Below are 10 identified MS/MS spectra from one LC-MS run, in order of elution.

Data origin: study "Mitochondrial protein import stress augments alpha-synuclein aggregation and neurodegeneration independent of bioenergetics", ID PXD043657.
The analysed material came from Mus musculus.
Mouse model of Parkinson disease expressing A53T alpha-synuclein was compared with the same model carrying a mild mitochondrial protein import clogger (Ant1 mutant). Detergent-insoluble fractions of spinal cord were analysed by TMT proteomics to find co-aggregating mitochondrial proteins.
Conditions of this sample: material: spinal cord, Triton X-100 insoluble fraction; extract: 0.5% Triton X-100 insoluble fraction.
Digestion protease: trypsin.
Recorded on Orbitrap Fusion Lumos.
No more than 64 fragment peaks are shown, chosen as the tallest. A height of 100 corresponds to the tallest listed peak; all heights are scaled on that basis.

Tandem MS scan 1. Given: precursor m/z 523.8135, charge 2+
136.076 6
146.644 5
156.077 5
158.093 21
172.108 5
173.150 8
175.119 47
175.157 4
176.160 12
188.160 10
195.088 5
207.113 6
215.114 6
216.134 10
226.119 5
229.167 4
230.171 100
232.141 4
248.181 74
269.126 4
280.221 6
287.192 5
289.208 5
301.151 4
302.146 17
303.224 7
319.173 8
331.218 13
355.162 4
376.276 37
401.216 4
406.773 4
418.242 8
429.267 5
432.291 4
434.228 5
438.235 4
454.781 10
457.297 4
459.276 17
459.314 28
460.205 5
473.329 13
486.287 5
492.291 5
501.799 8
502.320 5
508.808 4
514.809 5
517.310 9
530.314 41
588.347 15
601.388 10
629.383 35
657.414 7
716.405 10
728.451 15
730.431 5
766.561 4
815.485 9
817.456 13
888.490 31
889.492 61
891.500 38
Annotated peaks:
158.093  y_1-NH3
175.119  y_1
215.114  y_2-NH3
230.171  cleaved tag
232.141  y_2
302.146  y_3-NH3
303.224  a_1
319.173  y_3
331.218  b_1
401.216  y_4-NH3
418.242  y_4
459.276  b_2
502.320  a_3
514.809  precursor-H2O 2+
517.310  y_5
530.314  b_3
588.347  y_6
601.388  a_4
629.383  b_4
716.405  y_7
728.451  b_5
815.485  b_6
ID: [TMT6plex]-TQAVVSGR - 99%
Bonds covered: 7 of 7 | Protein match: YTH domain-containing protein 1 (Ythdc1, E9Q5K9) | Protein's organism: Mus musculus | Precursor neutral mass: 1045.612 Da

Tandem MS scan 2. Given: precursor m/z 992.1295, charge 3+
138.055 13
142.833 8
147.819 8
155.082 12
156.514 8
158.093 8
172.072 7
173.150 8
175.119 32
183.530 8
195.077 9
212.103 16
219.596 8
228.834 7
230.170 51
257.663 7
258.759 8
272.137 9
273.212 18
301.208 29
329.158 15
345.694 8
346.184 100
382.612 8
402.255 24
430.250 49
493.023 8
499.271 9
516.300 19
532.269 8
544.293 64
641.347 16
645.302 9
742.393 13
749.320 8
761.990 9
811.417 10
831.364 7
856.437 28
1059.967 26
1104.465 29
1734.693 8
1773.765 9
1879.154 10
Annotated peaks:
155.082  PG internal
158.093  y_1-NH3
172.072  GN internal
175.119  y_1
212.103  NP internal
230.170  cleaved tag
272.137  y_2-NH3
273.212  a_1
301.208  b_1
329.158  y_3-NH3
346.184  y_3
402.255  a_2
430.250  b_2
516.300  a_3
544.293  b_3
641.347  b_4
742.393  b_5
749.320  y_8
856.437  b_6
1059.967  y_22 2+
1104.465  y_12
ID: [TMT6plex]-AENPTNPGPGGSGYWRPGNSGSGSDGNR - 90%
Bonds covered: 10 of 27 | Precursor neutral mass: 2973.367 Da

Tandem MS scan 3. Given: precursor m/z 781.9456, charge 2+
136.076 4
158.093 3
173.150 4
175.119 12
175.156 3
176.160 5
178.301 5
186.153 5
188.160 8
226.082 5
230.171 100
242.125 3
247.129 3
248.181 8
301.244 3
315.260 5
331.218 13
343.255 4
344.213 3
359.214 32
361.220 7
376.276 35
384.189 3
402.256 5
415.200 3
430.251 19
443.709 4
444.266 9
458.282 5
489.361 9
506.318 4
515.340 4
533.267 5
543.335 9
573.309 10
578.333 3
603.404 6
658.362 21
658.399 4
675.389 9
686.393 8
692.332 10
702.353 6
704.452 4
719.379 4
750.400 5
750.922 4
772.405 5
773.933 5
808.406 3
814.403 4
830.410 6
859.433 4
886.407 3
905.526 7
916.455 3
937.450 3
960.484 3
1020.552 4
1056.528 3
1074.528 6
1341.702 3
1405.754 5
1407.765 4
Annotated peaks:
230.171  cleaved tag
331.218  a_1
359.214  b_1
376.276  y_1
402.256  a_2
430.251  b_2
444.266  y_6-H2O 2+
489.361  y_2
515.340  a_3
543.335  b_3
603.404  y_3
658.362  b_4
704.452  y_4
772.405  b_5
859.433  b_6
905.526  y_6
960.484  b_7
1020.552  y_7
1074.528  b_8
ID: [TMT6plex]-EALDNSTNLK[TMT6plex] - 99%
Bonds covered: 9 of 9 | Protein match: Tectonin beta-propeller repeat-containing protein 1 (Tecpr1, Q80VP0) | Protein's organism: Mus musculus | Precursor neutral mass: 1561.877 Da

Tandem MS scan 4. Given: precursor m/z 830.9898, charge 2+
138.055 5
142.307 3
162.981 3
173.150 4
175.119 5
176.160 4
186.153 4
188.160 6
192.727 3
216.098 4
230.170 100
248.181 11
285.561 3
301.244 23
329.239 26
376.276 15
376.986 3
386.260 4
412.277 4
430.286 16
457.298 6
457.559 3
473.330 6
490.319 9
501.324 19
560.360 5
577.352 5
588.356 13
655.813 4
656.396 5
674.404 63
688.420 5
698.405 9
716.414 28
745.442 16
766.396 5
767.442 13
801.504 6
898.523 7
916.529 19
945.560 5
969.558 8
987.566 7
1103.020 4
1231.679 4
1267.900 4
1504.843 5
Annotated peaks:
216.098  SQ internal
230.170  cleaved tag
301.244  a_1
329.239  b_1
376.276  y_1
412.277  b_2-H2O
430.286  b_2
473.330  a_3
490.319  y_2
501.324  b_3
560.360  a_4
577.352  y_3
588.356  b_4
656.396  y_4-H2O
674.404  y_4
688.420  a_5
698.405  b_5-H2O
716.414  b_5
745.442  y_5
898.523  b_7-H2O
916.529  b_7
945.560  y_7
969.558  b_8-H2O
987.566  b_8
1231.679  y_10
ID: [TMT6plex]-VTASQLSAPSNK[TMT6plex] - 99%
Bonds covered: 10 of 11 | Protein match: Serine/threonine-protein kinase MRCK alpha (Cdc42bpa, Q3UU96) | Protein's organism: Mus musculus | Precursor neutral mass: 1659.965 Da

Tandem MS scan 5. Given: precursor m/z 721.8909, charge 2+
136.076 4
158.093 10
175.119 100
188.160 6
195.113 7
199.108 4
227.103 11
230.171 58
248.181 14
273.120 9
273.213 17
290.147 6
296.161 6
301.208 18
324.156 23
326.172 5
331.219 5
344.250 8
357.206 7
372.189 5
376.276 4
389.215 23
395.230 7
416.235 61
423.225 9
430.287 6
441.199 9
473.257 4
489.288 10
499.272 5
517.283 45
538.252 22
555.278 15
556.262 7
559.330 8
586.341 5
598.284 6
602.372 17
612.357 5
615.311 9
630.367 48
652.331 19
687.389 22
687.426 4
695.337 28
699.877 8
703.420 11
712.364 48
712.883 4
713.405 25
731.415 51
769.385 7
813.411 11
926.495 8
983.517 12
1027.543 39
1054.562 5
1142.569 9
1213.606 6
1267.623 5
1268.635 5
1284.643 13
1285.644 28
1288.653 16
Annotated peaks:
158.093  y_1-NH3
175.119  y_1
195.113  PP internal
199.108  TP internal
227.103  PE internal
230.171  cleaved tag
273.120  y_2-NH3
273.213  a_1
290.147  y_2
296.161  TPP internal
301.208  b_1
324.156  PPE internal
326.172  PEV internal
372.189  y_3-NH3
389.215  y_3
416.235  b_2
423.225  PPEV internal
441.199  PEVD internal
489.288  a_3
499.272  b_3-H2O
517.283  b_3
538.252  PPEVD internal
598.284  y_5-NH3
602.372  a_4
612.357  b_4-H2O
615.311  y_5
630.367  b_4
695.337  y_6-NH3
703.420  a_5
712.364  y_6
712.883  precursor-H2O 2+
713.405  b_5-H2O
731.415  b_5
813.411  y_7
926.495  y_8
1027.543  y_9
1054.562  b_8
1142.569  y_10
ID: [TMT6plex]-ADTLTPPEVDR - 99%
Bonds covered: 9 of 10 | Protein match: Septin-4 (Septin4, P28661) | Protein's organism: Mus musculus | Precursor neutral mass: 1441.767 Da

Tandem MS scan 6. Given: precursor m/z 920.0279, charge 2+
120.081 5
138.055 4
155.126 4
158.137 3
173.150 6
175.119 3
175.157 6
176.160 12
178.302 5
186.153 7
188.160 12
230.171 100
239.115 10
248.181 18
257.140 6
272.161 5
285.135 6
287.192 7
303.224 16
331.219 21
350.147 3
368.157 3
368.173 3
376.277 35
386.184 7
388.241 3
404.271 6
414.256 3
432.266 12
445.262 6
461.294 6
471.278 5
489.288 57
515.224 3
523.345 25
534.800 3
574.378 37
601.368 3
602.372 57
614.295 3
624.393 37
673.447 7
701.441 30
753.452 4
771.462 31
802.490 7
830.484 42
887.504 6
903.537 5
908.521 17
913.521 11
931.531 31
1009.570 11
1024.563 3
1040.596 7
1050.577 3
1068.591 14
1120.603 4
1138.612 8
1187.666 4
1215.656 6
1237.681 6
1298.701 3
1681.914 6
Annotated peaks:
120.081  F immonium
230.171  cleaved tag
239.115  TH internal
257.140  HF-CO internal
272.161  TGI internal
285.135  HF internal
303.224  a_1
331.219  b_1
350.147  ETH-H2O internal
368.157  ETH internal
368.173  THF-H2O internal
376.277  y_1
386.184  THF internal
404.271  a_2
414.256  b_2-H2O
432.266  b_2
461.294  a_3
471.278  b_3-H2O
489.288  b_3
515.224  ETHF internal
523.345  y_2
534.800  b_8 2+
574.378  a_4
602.372  b_4
624.393  y_3
673.447  a_5
701.441  b_5
753.452  y_4-H2O
771.462  y_4
802.490  a_6
830.484  b_6
903.537  a_7
908.521  y_5
913.521  b_7-H2O
931.531  b_7
1009.570  y_6
1040.596  a_8
1050.577  b_8-H2O
1068.591  b_8
1120.603  y_7-H2O
1138.612  y_7
1187.666  a_9
1215.656  b_9
1237.681  y_8
1298.701  b_10-H2O
ID: [TMT6plex]-TTGIVETHFTFK[TMT6plex] - 99%
Bonds covered: 11 of 11 | Precursor neutral mass: 1838.041 Da

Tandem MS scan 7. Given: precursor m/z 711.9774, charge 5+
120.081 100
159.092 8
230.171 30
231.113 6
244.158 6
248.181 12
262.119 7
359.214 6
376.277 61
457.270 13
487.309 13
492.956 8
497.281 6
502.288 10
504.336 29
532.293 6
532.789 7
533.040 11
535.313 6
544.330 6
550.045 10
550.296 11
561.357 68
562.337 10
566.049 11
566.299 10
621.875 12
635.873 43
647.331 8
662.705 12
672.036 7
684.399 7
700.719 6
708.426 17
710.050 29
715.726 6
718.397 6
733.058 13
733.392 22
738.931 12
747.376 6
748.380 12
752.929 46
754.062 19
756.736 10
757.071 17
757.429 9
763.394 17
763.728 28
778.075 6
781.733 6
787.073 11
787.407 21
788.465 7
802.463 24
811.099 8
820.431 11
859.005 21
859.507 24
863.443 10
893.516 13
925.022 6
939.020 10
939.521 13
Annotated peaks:
120.081  F immonium
230.171  cleaved tag
244.158  y_2-NH3 2+
262.119  FN internal
359.214  b_1
376.277  y_1
457.270  b_6 2+
487.309  y_2-NH3
497.281  b_7-NH3 2+
502.288  b_11 3+
504.336  y_2
535.313  b_12 3+
544.330  y_3-NH3
561.357  y_3
562.337  b_8 2+
635.873  b_9 2+
672.036  b_15 3+
684.399  b_10 2+
708.426  y_4
710.050  b_16 3+
752.929  b_11 2+
757.429  b_5
763.394  b_17 3+
763.728  b_17 3+ isotope
787.073  b_18 3+
787.407  b_18 3+ isotope
802.463  b_12 2+
859.005  b_13 2+
859.507  b_13 2+ isotope
939.020  b_14 2+
939.521  b_14 2+ isotope
ID: [TMT6plex]-EVLADRPLFPHVLC[Carbamidomethyl]HNC[Carbamidomethyl]AVEFNFGQK[TMT6plex] - 99%
Bonds covered: 18 of 25 | Protein match: Heterogeneous nuclear ribonucleoprotein U (Hnrnpu, Q8VEK3) | Protein's organism: Mus musculus | Precursor neutral mass: 3554.851 Da

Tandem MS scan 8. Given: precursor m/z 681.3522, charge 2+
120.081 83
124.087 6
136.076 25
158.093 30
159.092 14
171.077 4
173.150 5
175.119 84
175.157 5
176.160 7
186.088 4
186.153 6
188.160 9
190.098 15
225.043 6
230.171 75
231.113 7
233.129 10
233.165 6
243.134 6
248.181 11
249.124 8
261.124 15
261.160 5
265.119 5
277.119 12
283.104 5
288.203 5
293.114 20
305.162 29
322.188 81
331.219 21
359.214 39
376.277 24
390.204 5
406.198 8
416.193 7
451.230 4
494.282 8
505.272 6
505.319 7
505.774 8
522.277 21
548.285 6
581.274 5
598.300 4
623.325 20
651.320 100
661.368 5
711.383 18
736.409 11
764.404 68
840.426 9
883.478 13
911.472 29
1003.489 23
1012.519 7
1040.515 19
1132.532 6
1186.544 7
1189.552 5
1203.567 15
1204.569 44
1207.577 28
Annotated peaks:
120.081  F immonium
136.076  Y immonium
158.093  y_1-NH3
175.119  y_1
230.171  cleaved tag
233.165  LF-CO internal
243.134  EL internal
249.124  FE-CO internal
261.160  LF internal
265.119  YE-CO internal
277.119  FE internal
293.114  YE internal
305.162  y_2-NH3
322.188  y_2
331.219  a_1
359.214  b_1
390.204  ELF internal
406.198  YEL internal
451.230  y_3
494.282  a_2
522.277  b_2
581.274  y_4-NH3
598.300  y_4
623.325  a_3
651.320  b_3
711.383  y_5
736.409  a_4
764.404  b_4
840.426  y_6
883.478  a_5
911.472  b_5
1003.489  y_7
1012.519  a_6
1040.515  b_6
ID: [TMT6plex]-EYELFEFR - 99%
Bonds covered: 7 of 7 | Protein match: Vacuolar protein sorting-associated protein 45 (Vps45, P97390) | Protein's organism: Mus musculus | Precursor neutral mass: 1360.690 Da

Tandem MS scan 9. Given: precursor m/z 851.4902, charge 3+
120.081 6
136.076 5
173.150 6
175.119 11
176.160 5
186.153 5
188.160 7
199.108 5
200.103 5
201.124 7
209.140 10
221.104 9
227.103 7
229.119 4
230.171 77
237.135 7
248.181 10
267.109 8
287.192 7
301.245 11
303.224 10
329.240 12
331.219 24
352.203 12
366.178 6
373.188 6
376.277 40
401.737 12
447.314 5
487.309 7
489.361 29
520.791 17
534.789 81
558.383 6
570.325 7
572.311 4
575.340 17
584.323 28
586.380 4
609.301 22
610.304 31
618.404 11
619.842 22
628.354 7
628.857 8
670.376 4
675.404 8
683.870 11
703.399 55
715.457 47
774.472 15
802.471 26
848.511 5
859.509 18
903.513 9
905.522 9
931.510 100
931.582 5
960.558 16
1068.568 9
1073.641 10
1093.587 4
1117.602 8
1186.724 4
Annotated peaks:
120.081  F immonium
199.108  PE-CO internal
200.103  AQ internal
201.124  VE-CO internal
209.140  HV-CO internal
227.103  PE internal
229.119  VE internal
230.171  cleaved tag
237.135  HV internal
267.109  EH internal
303.224  a_1
331.219  b_1
366.178  VEH internal
373.188  PFQ internal
376.277  y_1
489.361  y_2
534.789  b_7 2+
575.340  b_3
584.323  b_8 2+
618.404  y_3
619.842  b_9 2+
675.404  a_4
683.870  b_10 2+
703.399  b_4
715.457  y_4
774.472  a_5
802.471  b_5
859.509  y_6
903.513  a_6
931.510  b_6
960.558  y_7
1068.568  b_7
1073.641  y_8
1186.724  y_9
ID: [TMT6plex]-TPFQVEHVAQLLTGSPELK[TMT6plex] - 99%
Bonds covered: 16 of 18 | Protein match: m7GpppX diphosphatase (Dcps, Q9DAR7) | Protein's organism: Mus musculus | Precursor neutral mass: 2551.449 Da

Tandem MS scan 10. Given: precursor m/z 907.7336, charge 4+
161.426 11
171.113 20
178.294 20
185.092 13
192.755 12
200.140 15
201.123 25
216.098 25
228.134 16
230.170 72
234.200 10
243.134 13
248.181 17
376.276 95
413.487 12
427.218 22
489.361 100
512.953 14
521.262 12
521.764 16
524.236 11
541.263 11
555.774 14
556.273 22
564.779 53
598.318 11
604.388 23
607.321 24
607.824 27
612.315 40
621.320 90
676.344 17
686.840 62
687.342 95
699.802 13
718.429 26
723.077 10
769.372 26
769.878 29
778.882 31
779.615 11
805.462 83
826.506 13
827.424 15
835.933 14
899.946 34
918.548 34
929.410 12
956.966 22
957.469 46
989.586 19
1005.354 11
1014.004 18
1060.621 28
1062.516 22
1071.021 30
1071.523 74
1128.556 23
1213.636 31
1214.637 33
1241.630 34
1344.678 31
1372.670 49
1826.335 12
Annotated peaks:
171.113  VA internal
185.092  PS internal
200.140  NL-CO internal
201.123  SL internal
216.098  SQ internal
228.134  NL internal
230.170  cleaved tag
243.134  LE internal
376.276  y_1
427.218  PSLE internal
489.361  y_2
521.262  b_8 2+
521.764  b_8 2+ isotope
541.263  PSLEN internal
555.774  b_9-H2O 2+
564.779  b_9 2+
604.388  y_3
612.315  b_10-H2O 2+
621.320  b_10 2+
686.840  b_11 2+
687.342  b_11 2+ isotope
718.429  y_4
769.878  b_13-H2O 2+
778.882  b_13 2+
805.462  y_5
899.946  b_15 2+
918.548  y_6
956.966  b_16 2+
957.469  b_16 2+ isotope
989.586  y_7
1060.621  y_8
1062.516  b_18-NH3 2+
1071.021  b_18 2+
1071.523  b_18 2+ isotope
1128.556  b_9
1213.636  a_10
1214.637  a_10 isotope
1241.630  b_10
1344.678  a_11
1372.670  b_11
ID: [TMT6plex]-RSYSSSSGSLMPSLENLDLSQVAAISNDLK[TMT6plex] - 99%
Bonds covered: 16 of 29 | Protein match: Neurofilament light polypeptide (Nefl, P08551) | Protein's organism: Mus musculus | Precursor neutral mass: 3626.905 Da